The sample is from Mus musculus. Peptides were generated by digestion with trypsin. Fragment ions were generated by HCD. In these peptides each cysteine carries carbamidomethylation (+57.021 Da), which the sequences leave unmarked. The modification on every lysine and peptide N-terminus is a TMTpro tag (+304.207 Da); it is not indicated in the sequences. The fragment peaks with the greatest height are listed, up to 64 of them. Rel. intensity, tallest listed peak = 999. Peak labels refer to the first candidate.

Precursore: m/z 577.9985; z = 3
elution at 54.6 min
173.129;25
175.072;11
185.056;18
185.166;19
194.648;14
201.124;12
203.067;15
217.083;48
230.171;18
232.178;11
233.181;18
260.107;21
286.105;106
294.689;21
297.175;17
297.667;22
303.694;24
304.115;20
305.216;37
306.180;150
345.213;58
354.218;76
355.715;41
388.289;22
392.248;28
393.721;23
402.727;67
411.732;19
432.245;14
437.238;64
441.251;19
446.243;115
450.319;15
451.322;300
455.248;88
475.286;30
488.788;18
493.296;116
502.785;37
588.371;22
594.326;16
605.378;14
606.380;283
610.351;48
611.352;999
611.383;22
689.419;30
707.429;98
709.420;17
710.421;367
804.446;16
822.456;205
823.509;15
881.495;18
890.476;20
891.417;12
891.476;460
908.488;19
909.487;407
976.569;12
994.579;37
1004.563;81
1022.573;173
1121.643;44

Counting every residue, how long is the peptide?
A total of 10 residues.

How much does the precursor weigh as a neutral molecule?
(m/z − 1.00728) × 3 = 1730.974 Da.

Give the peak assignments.
451.322  y1
611.352  y2
306.180  y2++
710.421  y3
355.715  y3++
823.509  y4
392.248  b1
493.296  b2
606.380  b3
707.429  b4
822.456  b5
909.487  b6
1022.573  b7
1121.643  b8
594.326  y2-NH3
297.667  y2-NH3++
475.286  b2-H2O
588.371  b3-H2O
689.419  b4-H2O
804.446  b5-H2O
891.476  b6-H2O
1004.563  b7-H2O
881.495  a6
994.579  a7
173.129  internal-SL-CO
175.072  internal-DS-CO
185.056  internal-DS-H2O
201.124  internal-SL
203.067  internal-DS
217.083  internal-TD
260.107  internal-VC
286.105  internal-TDS-H2O
304.115  internal-TDS
305.216  whole tag

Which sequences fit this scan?
STLTDSLVCK (almost certain, 99%)

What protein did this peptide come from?
Elongation factor 2 (Eef2, P58252), residues 33 to 42.

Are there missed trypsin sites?
None present.